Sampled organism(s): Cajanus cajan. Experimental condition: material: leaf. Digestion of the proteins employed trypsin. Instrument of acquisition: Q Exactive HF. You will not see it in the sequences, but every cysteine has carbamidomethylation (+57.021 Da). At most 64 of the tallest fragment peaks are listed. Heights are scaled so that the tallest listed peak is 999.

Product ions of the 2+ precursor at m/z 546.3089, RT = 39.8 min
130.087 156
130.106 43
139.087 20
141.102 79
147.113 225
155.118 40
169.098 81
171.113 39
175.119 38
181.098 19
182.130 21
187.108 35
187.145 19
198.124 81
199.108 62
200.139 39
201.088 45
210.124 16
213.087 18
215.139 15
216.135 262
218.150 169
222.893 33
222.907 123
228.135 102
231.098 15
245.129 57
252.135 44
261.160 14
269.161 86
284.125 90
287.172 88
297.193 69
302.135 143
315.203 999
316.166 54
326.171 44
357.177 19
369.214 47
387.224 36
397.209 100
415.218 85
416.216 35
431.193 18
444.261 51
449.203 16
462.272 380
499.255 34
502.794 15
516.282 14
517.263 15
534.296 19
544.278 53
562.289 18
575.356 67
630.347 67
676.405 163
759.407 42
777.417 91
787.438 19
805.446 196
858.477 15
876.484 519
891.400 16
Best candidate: SKAETIFPAK (very strong)
Theoretical neutral mass: 1090.6023 Da | Error: +0.9 ppm | Matched intensity: 83% | Bonds covered: 9 of 9 | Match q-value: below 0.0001 | Protein's organism: Cajanus cajan | Order not shown by the fragments: none
Marked peaks: 315.20 -> y(3); 876.48 -> y(8); 462.27 -> y(4); 216.14 -> b(2); 147.11 -> y(1); 805.45 -> y(7); 218.15 -> y(2); 676.41 -> y(6); 130.09 -> y(1)-NH3; 302.14 -> int. AET; 777.42 -> b(7); 284.13 -> int. AET-H2O; 287.17 -> b(3); 269.16 -> b(3)-H2O; 415.22 -> int. AETI; 169.10 -> int. PA; 198.12 -> b(2)-H2O; 141.10 -> int. PA-CO; 297.19 -> y(3)-H2O; 630.35 -> b(6); 575.36 -> y(5); 199.11 -> b(2)-NH3; 245.13 -> int. FP; 316.17 -> int. FPA; 444.26 -> y(4)-H2O; 201.09 -> int. AE; 759.41 -> b(7)-H2O; 200.14 -> y(2)-H2O; 416.22 -> b(4); 499.26 -> b(5)-H2O; 787.44 -> y(7)-H2O; 187.15 -> int. TI-CO; 213.09 -> int. ET-H2O; 517.26 -> b(5); 231.10 -> int. ET; 502.79 -> y(9)^2+; 215.14 -> int. TI; 858.48 -> y(8)-H2O; 261.16 -> int. IF